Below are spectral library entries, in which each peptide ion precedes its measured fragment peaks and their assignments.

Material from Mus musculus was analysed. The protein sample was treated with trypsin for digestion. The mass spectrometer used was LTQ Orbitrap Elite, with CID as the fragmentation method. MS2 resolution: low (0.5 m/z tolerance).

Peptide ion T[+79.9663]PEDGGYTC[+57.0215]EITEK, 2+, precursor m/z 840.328
> 377.05 = 1
> 680.27 = 1
> 701.06 = 2 <y12++>
> 701.67 = 1
> 728.93 = 2
> 749.87 = 2 <y13++>
> 773.01 = 1
> 774.65 = 1
> 779.38 = 2
> 781.49 = 2
> 782.51 = 11
> 783.25 = 2
> 791.42 = 100 <p-H3PO4++>
> 792.40 = 3
> 796.71 = 1
> 800.76 = 12
> 801.50 = 12
> 806.90 = 18
> 807.83 = 6
> 816.35 = 2
> 819.99 = 2
> 821.35 = 1
> 822.40 = 7
> 827.51 = 2
> 831.17 = 1
> 880.21 = 4 <y7>
> 971.57 = 1
> 1043.38 = 2
> 1052.55 = 1
> 1128.93 = 1
> 1137.67 = 2
> 1157.33 = 2 <y10>
> 1158.36 = 1 <y10 isotope>
> 1272.43 = 2
Probability: 0.99